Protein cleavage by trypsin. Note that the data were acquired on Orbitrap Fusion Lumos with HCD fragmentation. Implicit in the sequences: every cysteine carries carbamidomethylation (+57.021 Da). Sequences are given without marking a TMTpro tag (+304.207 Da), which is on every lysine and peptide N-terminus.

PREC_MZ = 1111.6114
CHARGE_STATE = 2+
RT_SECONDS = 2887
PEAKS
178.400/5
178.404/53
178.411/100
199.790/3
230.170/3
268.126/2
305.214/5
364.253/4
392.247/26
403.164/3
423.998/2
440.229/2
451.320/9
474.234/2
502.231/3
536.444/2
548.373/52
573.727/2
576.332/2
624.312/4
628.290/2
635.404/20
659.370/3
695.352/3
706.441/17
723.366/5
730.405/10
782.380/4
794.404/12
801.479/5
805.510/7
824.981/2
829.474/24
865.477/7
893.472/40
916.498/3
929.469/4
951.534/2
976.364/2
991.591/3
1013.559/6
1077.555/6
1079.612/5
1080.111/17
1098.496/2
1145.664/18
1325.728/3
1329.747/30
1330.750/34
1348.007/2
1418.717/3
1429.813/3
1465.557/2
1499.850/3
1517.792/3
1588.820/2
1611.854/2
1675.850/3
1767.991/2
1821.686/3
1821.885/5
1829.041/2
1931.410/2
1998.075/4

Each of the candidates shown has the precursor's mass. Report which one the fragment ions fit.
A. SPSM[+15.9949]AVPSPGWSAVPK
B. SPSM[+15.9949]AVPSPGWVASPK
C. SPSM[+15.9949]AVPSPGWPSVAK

It's B: SPSM[+15.9949]AVPSPGWVASPK. Matched b and y ions stand at 13 for A, 15 for B and 12 for C.

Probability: 99%
Marked peaks: {"548.37": "y2+", "893.47": "b6+", "1330.75": "y10+ iso1", "1329.75": "y10+", "392.25": "b1+", "829.47": "b6-CH4SO+", "635.40": "y3+", "1145.66": "y8+", "706.44": "y4+", "794.40": "b5+", "730.41": "b5-CH4SO+", "451.32": "y1+", "805.51": "y5+", "865.48": "a6+", "1077.56": "b8+", "1013.56": "b8-CH4SO+", "305.21": "whole tag", "1079.61": "precursor-CH4SO++", "723.37": "b4+", "624.31": "PSPGWV internal", "364.25": "a1+", "659.37": "b4-CH4SO+", "502.23": "PSM[+15.9949]AV internal", "991.59": "y6+", "1499.85": "y12+", "403.16": "PSM[+15.9949]A internal", "576.33": "b3+", "440.23": "PGWV internal"}